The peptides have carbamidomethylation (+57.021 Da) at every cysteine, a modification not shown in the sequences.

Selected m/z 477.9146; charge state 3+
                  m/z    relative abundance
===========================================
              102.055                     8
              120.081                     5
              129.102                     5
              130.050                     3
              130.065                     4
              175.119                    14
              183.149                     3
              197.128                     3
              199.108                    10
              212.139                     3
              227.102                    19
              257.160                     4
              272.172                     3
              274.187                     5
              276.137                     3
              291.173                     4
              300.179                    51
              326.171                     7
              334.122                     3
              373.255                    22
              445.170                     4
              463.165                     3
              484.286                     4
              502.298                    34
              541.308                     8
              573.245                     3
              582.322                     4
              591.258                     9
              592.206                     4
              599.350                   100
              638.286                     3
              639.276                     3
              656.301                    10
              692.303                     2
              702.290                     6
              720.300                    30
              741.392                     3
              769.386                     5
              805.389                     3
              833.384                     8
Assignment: KM[+15.9949]WEELPEVVR, 99%
Formula: C64H102N16O19S
Calculated monoisotopic mass: 1430.7228 Da
Precursor mass error: -0.6 ppm
Bonds covered: 8 of 10
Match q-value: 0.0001
Residues whose order the peaks leave open: K1-M2, W3-E4
Ion assignments: 102.06 (imm(E)) | 175.12 (y1) | 199.11 (internal-PE-CO) | 212.14 (b2-CH4SO) | 227.10 (internal-PE) | 257.16 (y2-NH3) | 274.19 (y2) | 276.14 (b2) | 291.17 (y5-H2O++) | 300.18 (y5++) | 326.17 (internal-PEV) | 334.12 (internal-M[+15.9949]W) | 373.26 (y3) | 445.17 (internal-WEE) | 463.17 (internal-M[+15.9949]WE) | 484.29 (y4-H2O) | 502.30 (y4) | 573.25 (b4-H2O) | 582.32 (y5-NH3) | 591.26 (b4) | 592.21 (internal-M[+15.9949]WEE) | 599.35 (y5) | 656.30 (b5-CH4SO) | 692.30 (a5) | 702.29 (b5-H2O) | 720.30 (b5) | 769.39 (b6-CH4SO) | 805.39 (a6) | 833.38 (b6)

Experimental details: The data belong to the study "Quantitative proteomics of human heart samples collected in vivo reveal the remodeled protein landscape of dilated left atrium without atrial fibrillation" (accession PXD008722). Sample origin: Homo sapiens. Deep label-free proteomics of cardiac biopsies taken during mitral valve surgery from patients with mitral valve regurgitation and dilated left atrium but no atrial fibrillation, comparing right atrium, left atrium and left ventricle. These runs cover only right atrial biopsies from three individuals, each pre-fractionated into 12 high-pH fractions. Conditions of this sample: material: right atrium biopsy; clinical group: mitral valve regurgitation; fraction: 2. Peptides were generated by digestion with trypsin. Mass spectrometer: Q Exactive. Fragmentation method: HCD.